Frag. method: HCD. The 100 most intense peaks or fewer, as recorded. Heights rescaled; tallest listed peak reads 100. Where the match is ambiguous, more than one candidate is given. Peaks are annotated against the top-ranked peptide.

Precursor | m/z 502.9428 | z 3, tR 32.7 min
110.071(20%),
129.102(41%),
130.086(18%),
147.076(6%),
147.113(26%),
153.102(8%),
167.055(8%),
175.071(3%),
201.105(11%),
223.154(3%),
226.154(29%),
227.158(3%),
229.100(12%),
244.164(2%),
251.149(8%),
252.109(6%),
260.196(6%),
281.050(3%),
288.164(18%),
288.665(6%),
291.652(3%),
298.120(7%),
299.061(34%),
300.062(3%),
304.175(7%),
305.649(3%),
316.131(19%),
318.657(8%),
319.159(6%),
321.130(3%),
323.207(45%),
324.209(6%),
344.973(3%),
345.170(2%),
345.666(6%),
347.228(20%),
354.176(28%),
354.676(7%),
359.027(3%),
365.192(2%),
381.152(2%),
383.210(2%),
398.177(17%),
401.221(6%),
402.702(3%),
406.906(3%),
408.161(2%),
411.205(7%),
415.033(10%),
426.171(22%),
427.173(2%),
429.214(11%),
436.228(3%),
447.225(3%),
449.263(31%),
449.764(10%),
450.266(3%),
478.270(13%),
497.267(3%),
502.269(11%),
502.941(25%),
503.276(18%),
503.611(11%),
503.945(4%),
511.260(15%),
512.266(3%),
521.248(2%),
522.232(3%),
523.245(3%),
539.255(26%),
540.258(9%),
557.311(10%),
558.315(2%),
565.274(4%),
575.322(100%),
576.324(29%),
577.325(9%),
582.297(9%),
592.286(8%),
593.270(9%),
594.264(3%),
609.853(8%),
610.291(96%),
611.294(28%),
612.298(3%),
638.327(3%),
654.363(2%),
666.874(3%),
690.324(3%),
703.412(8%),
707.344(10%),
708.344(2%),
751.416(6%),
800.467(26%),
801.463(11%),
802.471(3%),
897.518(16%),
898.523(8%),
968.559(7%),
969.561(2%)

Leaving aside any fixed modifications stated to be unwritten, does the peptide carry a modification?
No.

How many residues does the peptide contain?
A total of 14 residues.

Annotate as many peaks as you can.
147.113: y1 +K, 260.196: y2 +L, 347.228: y3 +S, 478.270: y4 +M, 575.322: y5 +P, 288.164: y5^2, 703.412: y6 +K, 800.467: y7 +P, 897.518: y8 +P, 449.263: y8^2, 968.559: y9 +A, 609.853: y11^2 +HL, 406.906: y11^3, 666.874: y12^2 +N, 175.071: b2 +SS, 426.171: b4 +NH, 539.255: b5 +L, 610.291: b6 +A, 305.649: b6^2, 707.344: b7 +P, 354.176: b7^2, 402.702: b8^2 +P, 129.102: y1-H2O, 130.086: y1-NH3, 557.311: y5-H2O, 408.161: b4-H2O, 521.248: b5-H2O, 522.232: b5-NH3, 592.286: b6-H2O, 593.270: b6-NH3, 690.324: b7-NH3, 345.170: b7-H2O^2, 345.666: b7-NH3^2, 147.076: a2, 398.177: a4, 511.260: a5, 582.297: a6, 497.267: parent-NH3^3, 502.941: parent^3, 201.105: PM-CO internal, 223.154: HL-CO internal, 226.154: PK internal, 229.100: PM internal, 251.149: HL internal, 252.109: NH internal, 298.120: PMS-H2O internal, 316.131: PMS internal, 323.207: PPK internal, 365.192: NHL internal, 429.214: PMSL internal, 436.228: NHLA internal, 638.327: PPKPMS internal, 654.363: PKPMSL internal, 110.071: imm H, 227.158: PK internal isotope, 288.665: y5^2 isotope, 324.209: PPK internal isotope, 354.676: b7^2 isotope, 427.173: b4 isotope, 449.764: y8^2 isotope, 450.266: y8^2 2nd isotope, 503.276: parent^3 isotope, 503.611: parent^3 2nd isotope, 503.945: parent^3 3rd isotope, 512.266: a5 isotope, 540.258: b5 isotope, 558.315: y5-H2O isotope, 576.324: y5 isotope, 577.325: y5 2nd isotope, 611.294: b6 isotope, 612.298: b6 2nd isotope, 708.344: b7 isotope, 898.523: y8 isotope, 969.561: y9 isotope

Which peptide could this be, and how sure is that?
  SSNHLAPPKPMSLK, 99%